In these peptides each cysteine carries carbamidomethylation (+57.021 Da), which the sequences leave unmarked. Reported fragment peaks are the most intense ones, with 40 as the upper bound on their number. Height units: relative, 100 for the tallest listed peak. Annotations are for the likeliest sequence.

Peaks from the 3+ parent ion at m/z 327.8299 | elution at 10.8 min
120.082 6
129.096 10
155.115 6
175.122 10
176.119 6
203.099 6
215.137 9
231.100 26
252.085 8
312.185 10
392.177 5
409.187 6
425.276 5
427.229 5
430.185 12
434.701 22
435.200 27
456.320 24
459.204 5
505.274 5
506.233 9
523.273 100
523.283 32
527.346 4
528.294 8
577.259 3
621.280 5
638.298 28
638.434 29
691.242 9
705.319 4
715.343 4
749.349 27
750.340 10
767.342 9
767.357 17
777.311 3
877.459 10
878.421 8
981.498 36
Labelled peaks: 175.122 -> y(1) +R; 523.273 -> y(4) +PNH; 638.298 -> y(5) +D; 767.342 -> y(6) +E; 434.701 -> y(7)^2 +T; 215.137 -> b(2) +LT; 459.204 -> b(4) +ED; 409.187 -> y(3)-NH3; 621.280 -> y(5)-NH3
Interpretation: LTEDPNHR
Assignment confidence: 99%
Formula: C40H64N14O15; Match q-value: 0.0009; Protein's organism: Mus musculus; Measured neutral mass: 980.468 Da

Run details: The origin of the sample is Mus musculus. Proteins were proteolysed with trypsin. Instrument for these spectra: TripleTOF 5600.